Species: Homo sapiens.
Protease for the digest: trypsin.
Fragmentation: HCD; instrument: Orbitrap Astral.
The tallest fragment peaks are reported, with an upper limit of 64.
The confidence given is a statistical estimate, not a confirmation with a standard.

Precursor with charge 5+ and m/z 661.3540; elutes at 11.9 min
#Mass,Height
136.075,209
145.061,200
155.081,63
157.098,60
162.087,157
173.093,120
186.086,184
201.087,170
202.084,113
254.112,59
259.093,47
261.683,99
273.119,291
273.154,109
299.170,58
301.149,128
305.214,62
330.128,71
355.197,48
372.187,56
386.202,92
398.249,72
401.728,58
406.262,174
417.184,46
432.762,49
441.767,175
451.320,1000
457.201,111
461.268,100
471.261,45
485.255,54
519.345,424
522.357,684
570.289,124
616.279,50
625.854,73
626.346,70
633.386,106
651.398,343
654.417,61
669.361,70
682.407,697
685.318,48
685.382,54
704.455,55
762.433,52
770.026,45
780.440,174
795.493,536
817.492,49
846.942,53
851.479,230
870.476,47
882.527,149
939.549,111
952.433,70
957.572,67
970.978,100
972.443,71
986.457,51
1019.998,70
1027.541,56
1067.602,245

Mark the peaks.
451.320 (y1 +K[+304.2071]), 522.357 (y2 +A), 261.683 (y2^2+), 651.398 (y3 +E), 780.440 (y4 +E), 851.479 (y5 +A), 625.854 (y10^2+), 406.262 (b1 +[+304.2071]-T), 519.345 (b2 +I), 682.407 (b3 +Y), 795.493 (b4 +I), 882.527 (b5 +S), 939.549 (b6 +G), 1067.602 (b7 +Q), 633.386 (y3-H2O), 762.433 (y4-H2O), 654.417 (a3), 145.061 (int(SG)), 157.098 (int(GV)), 173.093 (int(AE-CO)), 186.086 (int(GQ)), 201.087 (int(AE)), 202.084 (int(SGG)), 259.093 (int(EE)), 273.119 (int(SGQ)), 299.170 (int(GQI)), 301.149 (int(VSGG)), 330.128 (int(AEE)), 386.202 (int(ISGQ)), 457.201 (int(PSSGQ)), 570.289 (int(PSSGQL)), 136.075 (immonium Y), 305.214 (cleaved tag)

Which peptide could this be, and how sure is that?
[+304.2071]-TIYISGQIGMDPSSGQLVSGGVAEEAK[+304.2071]
Reliability: 0.99

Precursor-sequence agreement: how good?
A theoretical m/z of 661.3545 puts the error at -0.8 ppm.

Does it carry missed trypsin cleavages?
None present.

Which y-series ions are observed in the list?
y1, y2, y3, y4, y5 and y10.